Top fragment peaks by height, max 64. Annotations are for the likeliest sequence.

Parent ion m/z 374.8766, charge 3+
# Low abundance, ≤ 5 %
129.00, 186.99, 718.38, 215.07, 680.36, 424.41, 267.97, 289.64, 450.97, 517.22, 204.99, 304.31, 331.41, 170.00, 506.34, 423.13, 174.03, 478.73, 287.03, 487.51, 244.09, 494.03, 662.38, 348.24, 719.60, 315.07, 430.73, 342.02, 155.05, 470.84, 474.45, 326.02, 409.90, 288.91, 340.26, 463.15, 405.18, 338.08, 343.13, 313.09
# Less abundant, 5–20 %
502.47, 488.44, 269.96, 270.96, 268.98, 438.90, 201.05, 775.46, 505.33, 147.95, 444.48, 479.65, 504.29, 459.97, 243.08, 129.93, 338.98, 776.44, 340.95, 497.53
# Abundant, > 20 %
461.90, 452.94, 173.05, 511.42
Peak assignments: 147.95: y1, 204.99: y2, 517.22: y5, 680.36: y6, 461.90: y8(2+), 511.42: y9(2+), 201.05: b2, 315.07: b3, 488.44: b9(2+), 452.94: y8-H2O(2+), 502.47: y9-H2O(2+), 173.05: a2, 479.65: b9-H2O(2+) or b9-NH3(2+)
Interpretation: TVNKYKIAGE
ID confidence: 0.99
Molecular formula: C50H83N13O16
Monoisotopic mass: 1121.6081 Da
Explained intensity: 54%
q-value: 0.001
Source protein: Curved DNA-binding protein (cdb4, Q09184)
Position in protein: 21-30
Order not shown by the fragments: K6-A8

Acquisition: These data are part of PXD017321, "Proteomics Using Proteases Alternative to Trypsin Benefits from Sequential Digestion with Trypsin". Sample source (organism): Schizosaccharomyces pombe OY26. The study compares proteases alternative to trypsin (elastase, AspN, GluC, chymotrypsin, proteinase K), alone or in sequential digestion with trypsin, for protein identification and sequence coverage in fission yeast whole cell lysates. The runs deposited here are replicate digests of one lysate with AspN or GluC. The sample: strain: oy26; material: whole cell lysate; extract: in-gel digest with GluC. The peptides come from proteins digested with Glu-C. Data were collected with CID fragmentation on LTQ Orbitrap Elite. Low-resolution MS/MS; allow 0.5 m/z on fragment masses.